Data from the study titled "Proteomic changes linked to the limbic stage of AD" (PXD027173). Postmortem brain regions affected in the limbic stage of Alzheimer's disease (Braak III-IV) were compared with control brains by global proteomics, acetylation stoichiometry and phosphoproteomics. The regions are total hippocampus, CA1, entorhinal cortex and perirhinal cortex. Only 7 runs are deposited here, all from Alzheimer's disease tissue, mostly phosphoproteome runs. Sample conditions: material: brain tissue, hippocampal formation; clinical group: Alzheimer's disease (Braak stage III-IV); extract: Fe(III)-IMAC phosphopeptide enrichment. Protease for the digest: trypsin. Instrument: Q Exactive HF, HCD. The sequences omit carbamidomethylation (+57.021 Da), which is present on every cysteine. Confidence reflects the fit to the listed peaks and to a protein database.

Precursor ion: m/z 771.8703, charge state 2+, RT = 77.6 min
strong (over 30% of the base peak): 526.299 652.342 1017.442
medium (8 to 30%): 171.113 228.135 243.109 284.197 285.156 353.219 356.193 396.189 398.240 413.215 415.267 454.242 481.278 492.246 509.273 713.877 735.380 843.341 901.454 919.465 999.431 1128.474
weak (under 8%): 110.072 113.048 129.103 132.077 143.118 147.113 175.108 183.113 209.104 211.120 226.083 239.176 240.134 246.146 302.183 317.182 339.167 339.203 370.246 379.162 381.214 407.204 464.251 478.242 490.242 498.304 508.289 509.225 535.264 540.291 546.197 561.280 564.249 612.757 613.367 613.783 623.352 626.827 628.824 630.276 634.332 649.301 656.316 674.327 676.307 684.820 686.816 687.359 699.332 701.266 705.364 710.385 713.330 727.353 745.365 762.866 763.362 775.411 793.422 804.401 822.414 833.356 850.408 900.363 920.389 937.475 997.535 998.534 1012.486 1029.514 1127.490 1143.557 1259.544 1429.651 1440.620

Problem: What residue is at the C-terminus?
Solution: V, that is, valine.

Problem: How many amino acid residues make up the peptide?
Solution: 15 residues in total.

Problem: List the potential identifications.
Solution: IGLNQPST[+79.9663]PTHAAGV
Reliability: confident, 99%

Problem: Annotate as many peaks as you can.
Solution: imm H (110.072); a2+ (143.118); b2+ (171.113); y2+ (175.108); HA internal (209.104); y3-H2O+ (228.135); NQ internal (243.109); y3+ (246.146); b3+ (284.197); GLN internal (285.156); y4+ (317.182); LNQ internal (356.193); a4+ (370.246); b4-NH3+ (381.214); b4+ (398.240); PTHA internal (407.204); GLNQ internal (413.215); y5+ (454.242); PTHAA internal (478.242); a5+ (498.304); b5-H2O+ (508.289); y10++ (509.225); b5-NH3+ (509.273); b5+ (526.299); PTHAAG internal (535.264); y11-H2O++ (564.249); b11++ (613.783); b6+ (623.352); y12++ (630.276); y7-H2O+ (634.332); b12++ (649.301); y7+ (652.342); b13-NH3++ (676.307); b13++ (684.820); y13++ (686.816); PST[+79.9663]PTH internal (701.266); b7+ (710.385); b14++ (713.330); y8-H3PO4+ (735.380); p-H2O++ (762.866); p-NH3++ (763.362); b8-H3PO4+ (793.422); y9-H3PO4+ (822.414); y8+ (833.356); y10-H3PO4+ (919.465); y9+ (920.389); y10-H2O+ (999.431); y10+ (1017.442); y11-H2O+ (1127.490); y11-NH3+ (1128.474); y12+ (1259.544); y14+ (1429.651)

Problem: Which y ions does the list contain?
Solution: y2, y3, y4, y5, y7, y8, y9, y10, y12, y13 and y14.

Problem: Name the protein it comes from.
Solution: Dual specificity mitogen-activated protein kinase kinase 1 (MAP2K1, Q02750), residues 379 to 393.